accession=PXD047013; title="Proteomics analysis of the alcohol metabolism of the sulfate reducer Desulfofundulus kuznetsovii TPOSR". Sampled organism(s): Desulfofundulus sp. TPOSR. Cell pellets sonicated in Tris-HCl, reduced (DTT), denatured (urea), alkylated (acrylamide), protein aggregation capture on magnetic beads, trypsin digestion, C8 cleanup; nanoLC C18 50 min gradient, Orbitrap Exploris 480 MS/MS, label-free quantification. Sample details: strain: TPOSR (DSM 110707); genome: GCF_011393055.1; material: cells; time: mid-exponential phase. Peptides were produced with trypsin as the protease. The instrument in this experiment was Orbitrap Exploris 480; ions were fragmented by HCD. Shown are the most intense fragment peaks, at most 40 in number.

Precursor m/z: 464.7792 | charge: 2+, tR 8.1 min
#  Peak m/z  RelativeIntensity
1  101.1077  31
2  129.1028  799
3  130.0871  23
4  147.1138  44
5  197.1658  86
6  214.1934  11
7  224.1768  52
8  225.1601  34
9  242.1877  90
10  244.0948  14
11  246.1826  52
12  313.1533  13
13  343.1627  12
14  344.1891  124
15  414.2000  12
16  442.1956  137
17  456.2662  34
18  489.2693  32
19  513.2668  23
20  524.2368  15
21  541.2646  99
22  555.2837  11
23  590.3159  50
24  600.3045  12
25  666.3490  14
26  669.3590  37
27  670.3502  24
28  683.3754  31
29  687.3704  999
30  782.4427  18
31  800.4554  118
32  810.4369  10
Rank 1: KLPTNEVK
Assignment confidence: near certain
Modifications: none
Calculated monoisotopic mass: 927.5389 Da
Share of listed intensity explained: 94%
Cleavage: one end was not made by the enzyme
Residues the ladder does not order: N5-E6
Peak annotations:
y1	147.1138
y2	246.1826
y4	489.2693
y5	590.3159
y6	687.3704
y6 2+	344.1891
y7	800.4554
b2	242.1877
b6	683.3754
b7	782.4427
y1-H2O	129.1028
y1-NH3	130.0871
y6-H2O	669.3590
y6-NH3	670.3502
b2-H2O	224.1768
b2-NH3	225.1601
b6-NH3	666.3490
a1	101.1077
a2	214.1934
precursor-NH3 2+	456.2662
internal NE	244.0948
internal PTN	313.1533
internal NEV	343.1627
internal PTNE	442.1956
internal PTNEV	541.2646